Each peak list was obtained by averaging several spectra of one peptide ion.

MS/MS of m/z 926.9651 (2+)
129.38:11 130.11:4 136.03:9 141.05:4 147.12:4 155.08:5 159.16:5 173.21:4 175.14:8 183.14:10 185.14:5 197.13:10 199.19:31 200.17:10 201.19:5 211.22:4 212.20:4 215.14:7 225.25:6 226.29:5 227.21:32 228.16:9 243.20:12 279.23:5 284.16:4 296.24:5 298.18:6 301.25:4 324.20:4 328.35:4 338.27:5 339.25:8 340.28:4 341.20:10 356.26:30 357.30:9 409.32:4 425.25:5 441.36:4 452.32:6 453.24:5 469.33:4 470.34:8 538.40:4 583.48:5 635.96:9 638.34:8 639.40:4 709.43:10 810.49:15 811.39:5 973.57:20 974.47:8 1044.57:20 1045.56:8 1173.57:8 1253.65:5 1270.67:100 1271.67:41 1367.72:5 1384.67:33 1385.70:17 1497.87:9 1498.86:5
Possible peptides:
- LLEINPEAYTAWNYR [0.99]
Calculated mass: 1851.9155 Da
Share of listed intensity explained: 71%
Bonds covered: 12 of 14
Residues whose order the peaks leave open: N13-Y14
Peak annotations: 136.03 (immonium Y) | 159.16 (immonium W) | 175.14 (y1) | 199.19 (a2) | 227.21 (b2) | 328.35 (a3) | 339.25 (b3-NH3) | 356.26 (b3) | 357.30 (b3 M+1) | 441.36 (a4) | 452.32 (y3) | 469.33 (b4) | 583.48 (b5) | 635.96 (y10^2) | 638.34 (y4) | 639.40 (y4 M+1) | 709.43 (y5) | 810.49 (y6) | 811.39 (y6 M+1) | 973.57 (y7) | 974.47 (y7 M+1) | 1044.57 (y8) | 1045.56 (y8 M+1) | 1173.57 (y9) | 1253.65 (y10-NH3) | 1270.67 (y10) | 1271.67 (y10 M+1) | 1367.72 (y11-NH3) | 1384.67 (y11) | 1385.70 (y11 M+1) | 1497.87 (y12)

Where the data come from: Species: Zea mays. The fragmentation method was HCD. Fragment masses are of low resolution, good to about 0.5 m/z.